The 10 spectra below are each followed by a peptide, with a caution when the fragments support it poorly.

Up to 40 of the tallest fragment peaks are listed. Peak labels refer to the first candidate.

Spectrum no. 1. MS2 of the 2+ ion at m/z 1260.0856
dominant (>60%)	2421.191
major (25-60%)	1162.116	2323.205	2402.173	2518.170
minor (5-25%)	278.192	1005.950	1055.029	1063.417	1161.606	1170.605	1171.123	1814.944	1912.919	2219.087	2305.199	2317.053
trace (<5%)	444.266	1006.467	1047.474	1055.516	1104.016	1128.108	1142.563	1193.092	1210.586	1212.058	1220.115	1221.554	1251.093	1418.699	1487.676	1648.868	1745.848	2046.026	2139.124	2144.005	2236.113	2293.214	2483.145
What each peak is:
278.192: y(2)
444.266: y(4)-H3PO4
1005.950: y(17)++
1047.474: y(9)
1055.029: y(19)-H3PO4++
1104.016: y(19)++
1251.093: precursor-H2O++
1487.676: y(13)
1648.868: y(15)-H3PO4
1912.919: y(17)-H3PO4
2144.005: b(20)-H3PO4
2317.053: y(20)-H2O
Rank 1: SPQPVPS[+79.9663]PR[+6.0201]PQSQPPHSSPS[+79.9663]PR[+6.0201]
Match confidence: 80%
Lower-ranked matches: SPQPVPS[+79.9663]PR[+6.0201]PQSQPPHSS[+79.9663]PSPR[+6.0201], probability 5%; other, probability 15%
The fragments leave the site open.
Neutral mass: 2518.157 Da

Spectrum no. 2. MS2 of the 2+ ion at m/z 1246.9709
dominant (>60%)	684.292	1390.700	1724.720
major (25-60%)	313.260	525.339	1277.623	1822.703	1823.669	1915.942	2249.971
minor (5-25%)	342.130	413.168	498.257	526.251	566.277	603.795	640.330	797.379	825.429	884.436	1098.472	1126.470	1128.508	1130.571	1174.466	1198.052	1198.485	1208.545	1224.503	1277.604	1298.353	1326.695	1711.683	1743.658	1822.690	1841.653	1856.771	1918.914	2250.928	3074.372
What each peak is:
684.292: y(5)
797.379: y(6)
1098.472: y(9)
1224.503: y(11)-H3PO4
1711.683: b(17)-H3PO4
1743.658: y(16)-H3PO4
1823.669: y(16)-H2O
1841.653: y(16)
1856.771: y(17)-H3PO4
Rank 1: SNSSYLGSDEMGS[+79.9663]GDELPC[+57.0215]DMR[+6.0201]
Match confidence: 85%
Lower-ranked matches: other, probability 15%
Neutral mass: 2491.927 Da

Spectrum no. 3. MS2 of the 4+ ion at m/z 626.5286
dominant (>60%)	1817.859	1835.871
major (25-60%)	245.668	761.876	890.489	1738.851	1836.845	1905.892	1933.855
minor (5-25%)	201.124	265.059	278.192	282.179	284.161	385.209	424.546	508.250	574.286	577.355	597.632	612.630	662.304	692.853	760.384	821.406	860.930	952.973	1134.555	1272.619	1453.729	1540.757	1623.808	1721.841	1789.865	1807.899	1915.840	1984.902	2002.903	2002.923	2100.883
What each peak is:
201.124: b(2)
245.668: y(3)++
284.161: b(3)-H2O
385.209: b(4)-H2O
424.546: y(10)+++
692.853: y(11)++
821.406: y(14)-H3PO4++
890.489: y(7)
1134.555: y(9)
1453.729: y(12)-H3PO4
1540.757: y(13)-H3PO4
1738.851: y(15)-H3PO4
1836.845: y(15)
2002.903: y(17)-H3PO4
2100.883: y(17)
Rank 1: LSTTPS[+79.9663]PTSS[+79.9663]LHEDGVEDFR[+6.0201]R[+6.0201]
Match confidence: 50%
Lower-ranked matches: LSTTPS[+79.9663]PTS[+79.9663]SLHEDGVEDFR[+6.0201]R[+6.0201], probability 15%; LSTT[+79.9663]PSPTSS[+79.9663]LHEDGVEDFR[+6.0201]R[+6.0201], probability 10%; LST[+79.9663]TPSPTSS[+79.9663]LHEDGVEDFR[+6.0201]R[+6.0201], probability 5%; other, probability 20%
The fragments leave the site open.
Neutral mass: 2502.085 Da

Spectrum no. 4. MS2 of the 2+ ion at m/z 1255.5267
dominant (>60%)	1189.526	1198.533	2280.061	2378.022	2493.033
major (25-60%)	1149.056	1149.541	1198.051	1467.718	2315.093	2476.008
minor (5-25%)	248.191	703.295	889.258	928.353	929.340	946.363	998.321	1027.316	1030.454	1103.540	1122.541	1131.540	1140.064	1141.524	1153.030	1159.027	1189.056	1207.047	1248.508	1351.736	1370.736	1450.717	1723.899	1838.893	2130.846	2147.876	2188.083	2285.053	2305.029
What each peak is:
248.191: y(2)
703.295: y(7)
889.258: b(7)-NH3
1030.454: y(10)
1467.718: y(14)
1838.893: y(17)
Rank 1: QESC[+57.0215]S[+79.9663]PHHPQVLAQQGSGSS[+79.9663]PK[+4.0251]
Match confidence: 25%
Lower-ranked matches: QES[+79.9663]C[+57.0215]SPHHPQVLAQQGSGSS[+79.9663]PK[+4.0251], probability 10%; QESC[+57.0215]S[+79.9663]PHHPQVLAQQGSGS[+79.9663]SPK[+4.0251], probability 5%; QESC[+57.0215]S[+79.9663]PHHPQVLAQQGS[+79.9663]GSSPK[+4.0251], probability 5%; other, probability 55%
The fragments leave the site open.
Neutral mass: 2509.039 Da

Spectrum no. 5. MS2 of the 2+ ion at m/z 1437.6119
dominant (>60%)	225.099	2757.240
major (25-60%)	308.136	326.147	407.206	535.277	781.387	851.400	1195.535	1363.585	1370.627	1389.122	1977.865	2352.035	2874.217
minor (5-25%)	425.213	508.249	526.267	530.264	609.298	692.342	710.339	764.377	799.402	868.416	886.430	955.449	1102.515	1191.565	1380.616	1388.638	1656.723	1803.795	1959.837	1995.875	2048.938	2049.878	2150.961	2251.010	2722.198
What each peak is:
225.099: b(2)
308.136: b(3)-H2O
326.147: b(3)
407.206: b(4)-H2O
425.213: b(4)
508.249: b(5)-H2O
526.267: b(5)
530.264: y(4)
609.298: b(6)-H2O
710.339: b(7)-H2O
764.377: y(6)
781.387: b(8)-H2O
799.402: b(8)
851.400: y(7)
868.416: b(9)-H2O
886.430: b(9)
955.449: b(10)-H2O
1102.515: b(11)-H2O
1191.565: b(12)
1195.535: y(11)-H3PO4
1388.638: precursor-H3PO4++
1656.723: y(15)-H3PO4
1803.795: y(16)-H3PO4
1977.865: y(18)-H3PO4
2251.010: y(21)-H3PO4
2352.035: y(22)-H3PO4
2874.217: precursor
Rank 1: SHTVTTTASSFAENFSTSS[+79.9663]SSFAYDR[+6.0201]
Match confidence: 40%
Lower-ranked matches: SHTVTTTASSFAENFSTS[+79.9663]SSSFAYDR[+6.0201], probability 25%; SHTVTTTASSFAENFS[+79.9663]TSSSSFAYDR[+6.0201], probability 20%; SHTVTTTASSFAENFST[+79.9663]SSSSFAYDR[+6.0201], probability 15%
The fragments leave the site open.
Neutral mass: 2873.209 Da

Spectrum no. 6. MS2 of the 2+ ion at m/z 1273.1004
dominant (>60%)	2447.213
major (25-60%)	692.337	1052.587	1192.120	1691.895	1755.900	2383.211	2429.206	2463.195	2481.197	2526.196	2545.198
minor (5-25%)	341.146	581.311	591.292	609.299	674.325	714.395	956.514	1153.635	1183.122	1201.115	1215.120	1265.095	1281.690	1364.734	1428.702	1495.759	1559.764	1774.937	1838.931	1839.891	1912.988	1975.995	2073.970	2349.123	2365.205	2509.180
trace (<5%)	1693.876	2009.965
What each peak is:
341.146: b(3)-H2O
591.292: b(5)-H2O
609.299: b(5)
692.337: b(6)-H3PO4
714.395: y(6)
1052.587: y(9)
1153.635: y(10)
1281.690: y(11)
1364.734: y(12)-CH4SO
1428.702: y(12)
1559.764: y(13)
1691.895: y(15)-CH4SO
1755.900: y(15)
1838.931: y(16)-H3PO4
1975.995: y(17)-H3PO4
2009.965: y(17)-CH4SO
2073.970: y(17)
2545.198: precursor
Rank 1: EQTLHT[+79.9663]PVMM[+15.9949]QTPQLTSTIMR[+6.0201]
Match confidence: 60%
Lower-ranked matches: EQTLHT[+79.9663]PVM[+15.9949]MQTPQLTSTIMR[+6.0201], probability 30%
The fragments leave the site open.
Neutral mass: 2544.186 Da

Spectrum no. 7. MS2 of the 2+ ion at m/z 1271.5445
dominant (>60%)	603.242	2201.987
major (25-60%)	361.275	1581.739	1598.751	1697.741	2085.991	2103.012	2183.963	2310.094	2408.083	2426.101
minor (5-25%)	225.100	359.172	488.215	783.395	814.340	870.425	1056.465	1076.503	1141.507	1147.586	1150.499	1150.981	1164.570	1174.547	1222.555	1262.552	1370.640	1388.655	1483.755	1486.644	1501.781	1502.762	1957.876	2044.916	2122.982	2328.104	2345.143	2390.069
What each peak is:
359.172: PFN internal
361.275: y(3)
488.215: PFNE internal
603.242: PFNED internal
783.395: y(7)
870.425: y(8)
1056.465: b(9)
1076.503: y(10)-H3PO4
1150.499: y(20)++
1222.555: precursor-H3PO4++
1262.552: precursor-H2O++
1388.655: y(13)-H3PO4
1486.644: y(13)
1697.741: y(15)
1957.876: y(18)-H3PO4
2201.987: y(20)-H3PO4
Rank 1: EIPFNEDPNPNTHS[+79.9663]SGPST[+79.9663]PLK[+4.0251]
Match confidence: 50%
Lower-ranked matches: EIPFNEDPNPNT[+79.9663]HSSGPST[+79.9663]PLK[+4.0251], probability 10%; EIPFNEDPNPNTHS[+79.9663]SGPS[+79.9663]TPLK[+4.0251], probability 10%; EIPFNEDPNPNTHSS[+79.9663]GPST[+79.9663]PLK[+4.0251], probability 10%; other, probability 20%
The fragments leave the site open.
Neutral mass: 2541.074 Da

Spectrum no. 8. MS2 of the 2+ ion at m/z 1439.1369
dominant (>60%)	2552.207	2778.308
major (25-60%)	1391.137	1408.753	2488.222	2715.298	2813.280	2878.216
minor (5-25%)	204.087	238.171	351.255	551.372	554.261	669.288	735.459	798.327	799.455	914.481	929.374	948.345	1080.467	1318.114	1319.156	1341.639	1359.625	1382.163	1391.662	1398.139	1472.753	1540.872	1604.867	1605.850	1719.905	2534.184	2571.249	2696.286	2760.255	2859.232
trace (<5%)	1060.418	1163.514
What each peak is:
238.171: y(2)
351.255: y(3)
551.372: y(5)
554.261: b(6)-H3PO4
669.288: b(7)-H3PO4
735.459: y(7)-CH4SO
798.327: b(8)-H3PO4
799.455: y(7)
914.481: y(8)
929.374: b(9)-H3PO4
1060.418: b(10)-H3PO4
1408.753: y(14)-CH4SO
1472.753: y(14)
1540.872: y(15)-CH4SO
1604.867: y(15)
1719.905: y(16)
2488.222: y(23)-CH4SO
2534.184: y(23)-H2O
2552.207: y(23)
Rank 1: S[+79.9663]GTPTQDEMMDK[+4.0251]PTSSSVDTM[+15.9949]SLLSK[+4.0251]
Match confidence: 65%
Lower-ranked matches: SGT[+79.9663]PTQDEMMDK[+4.0251]PTSSSVDTM[+15.9949]SLLSK[+4.0251], probability 30%
The fragments leave the site open.
Neutral mass: 2876.259 Da

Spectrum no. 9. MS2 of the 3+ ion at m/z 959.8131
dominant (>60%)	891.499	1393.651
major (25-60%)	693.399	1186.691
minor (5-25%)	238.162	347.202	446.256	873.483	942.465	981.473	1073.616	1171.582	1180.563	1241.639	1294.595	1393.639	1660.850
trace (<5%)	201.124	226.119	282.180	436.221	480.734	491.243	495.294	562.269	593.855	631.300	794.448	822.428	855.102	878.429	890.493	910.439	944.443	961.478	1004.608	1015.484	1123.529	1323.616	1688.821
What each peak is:
201.124: b(2)
226.119: PQ internal
238.162: y(2)
347.202: y(7)++
436.221: PPPGS internal
446.256: y(9)++
495.294: y(5)
593.855: y(12)-H3PO4++
693.399: y(7)
794.448: y(8)
873.483: y(9)-H2O
891.499: y(9)
1015.484: b(11)-NH3
1073.616: y(11)-H3PO4
1171.582: y(11)
1186.691: y(12)-H3PO4
1241.639: y(25)-H3PO4++
1323.616: b(13)
1688.821: b(17)-H2O
Rank 1: VTPPPGSGPQNQYGNVLS[+79.9663]LPTPTSGLGR[+6.0201]
Match confidence: 90%
Neutral mass: 2876.417 Da

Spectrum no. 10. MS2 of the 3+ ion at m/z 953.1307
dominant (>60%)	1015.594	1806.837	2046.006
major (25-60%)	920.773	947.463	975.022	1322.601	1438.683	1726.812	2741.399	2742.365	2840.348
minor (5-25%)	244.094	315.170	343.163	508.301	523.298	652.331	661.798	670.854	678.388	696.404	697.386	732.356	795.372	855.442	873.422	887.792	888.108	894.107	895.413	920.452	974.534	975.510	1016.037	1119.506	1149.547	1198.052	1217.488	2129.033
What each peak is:
244.094: b(2)
315.170: a(3)
343.163: b(3)
508.301: y(9)++
732.356: y(13)++
947.463: precursor-NH3+++
1015.594: y(9)
2046.006: y(19)
2129.033: y(20)-H3PO4
Rank 1: QDVVGK[+4.0251]T[+79.9663]PPSTTVGSHS[+79.9663]PPETPVLTR[+6.0201]
Match confidence: 45%
Lower-ranked matches: QDVVGK[+4.0251]T[+79.9663]PPSTTVGS[+79.9663]HSPPETPVLTR[+6.0201], probability 10%; other, probability 45%
The fragments leave the site open.
Neutral mass: 2856.370 Da

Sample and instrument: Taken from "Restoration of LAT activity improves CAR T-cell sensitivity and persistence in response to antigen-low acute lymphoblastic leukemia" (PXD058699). The sample analysed here came from Homo sapiens. SDS/TCEP lysis, SP3 digestion with Lys-C/trypsin, TiO2 then Fe-NTA phosphopeptide enrichment, high-pH C18 fractionation into 12 concatenated fractions; SILAC (light/medium/heavy) analysed on Q Exactive HF-X. Protein digestion was performed with trypsin. Instrument: Q Exactive HF-X. Charge deconvolution was applied to those fragments whose charge was readable.